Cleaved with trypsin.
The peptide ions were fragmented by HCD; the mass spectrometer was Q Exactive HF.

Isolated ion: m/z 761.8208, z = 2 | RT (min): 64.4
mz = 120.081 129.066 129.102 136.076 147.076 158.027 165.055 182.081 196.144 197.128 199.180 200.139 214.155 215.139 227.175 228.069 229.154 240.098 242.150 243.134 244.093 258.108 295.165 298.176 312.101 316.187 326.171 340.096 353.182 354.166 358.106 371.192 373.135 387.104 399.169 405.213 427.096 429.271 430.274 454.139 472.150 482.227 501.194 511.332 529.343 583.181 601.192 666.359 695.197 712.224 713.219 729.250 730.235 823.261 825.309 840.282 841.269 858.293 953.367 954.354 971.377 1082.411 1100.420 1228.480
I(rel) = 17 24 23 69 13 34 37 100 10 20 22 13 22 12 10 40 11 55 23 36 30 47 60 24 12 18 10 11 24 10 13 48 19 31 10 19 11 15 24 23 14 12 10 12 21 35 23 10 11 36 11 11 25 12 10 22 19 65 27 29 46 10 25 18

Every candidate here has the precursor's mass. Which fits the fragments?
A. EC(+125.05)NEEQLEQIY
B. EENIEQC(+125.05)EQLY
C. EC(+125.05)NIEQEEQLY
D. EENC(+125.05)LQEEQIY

EC(+125.05)NEEQLEQIY, choice A. Matches (b and y ions) = 10 for A, 6 for B, 7 for C and 7 for D.

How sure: firm
Assignments: 182.081 y1, 295.165 y2, 358.106 b2, 472.150 b3, 601.192 b4, 730.235 b5, 858.293 b6, 971.377 b7, 1100.420 b8, 1228.480 b9, 405.213 y3-H2O, 340.096 b2-H2O, 454.139 b3-H2O, 583.181 b4-H2O, 712.224 b5-H2O, 840.282 b6-H2O, 841.269 b6-NH3, 953.367 b7-H2O, 954.354 b7-NH3, 1082.411 b8-H2O, 214.155 internal QL-CO, 215.139 internal LE-CO, 240.098 internal EQ-H2O, 242.150 internal QL, 243.134 internal LE, 244.093 internal NE, 258.108 internal EQ, 353.182 internal EQL-H2O, 371.192 internal EQL, 373.135 internal NEE, 501.194 internal NEEQ, 136.076 immonium Y